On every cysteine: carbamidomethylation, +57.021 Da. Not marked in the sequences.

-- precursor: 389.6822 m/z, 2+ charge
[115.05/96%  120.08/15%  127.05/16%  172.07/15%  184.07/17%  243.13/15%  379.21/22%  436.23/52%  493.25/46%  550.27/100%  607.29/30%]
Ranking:
#1 GGGGGGFNR, secure
Modifications: none; Calculated monoisotopic mass: 777.3518 Da; Precursor error: -2.5 ppm; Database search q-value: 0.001; From protein: H/ACA ribonucleoprotein complex subunit 1 (GAR1, Q9NY12); Location: 14-22; Order not fixed by the main ion series: F7-R9
Fragment matches: 115.05 -> b2, 120.08 -> Imm-F, 172.07 -> b3, 436.23 -> y3, 493.25 -> y4, 550.27 -> y5, 607.29 -> y6

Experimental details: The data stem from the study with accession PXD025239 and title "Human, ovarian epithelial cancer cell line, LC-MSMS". The specimen is from Homo sapiens. The study asks which proteins bind the secreted ECM1a isoform in ovarian cancer cells, comparing wild-type ECM1a with a mutant form. HA-tagged ECM1a-WT or ECM1a-MT was pulled down with anti-HA antibody from total lysates or membrane fractions of ECM1-silenced HeyA8 cells expressing each form, or from membrane fractions of parental HeyA8 cells treated with conditioned medium from those cells. Co-IP products were separated by SDS-PAGE and gel bands were analysed by LC-MS/MS. Sample details: strain: HeyA8; material: cells; genotype: ECM1 shRNA + HA-ECM1a wild type overexpression; extract: anti-HA co-IP, total cell lysate. Digestion was done with trypsin. Run on Q Exactive, fragmented with HCD.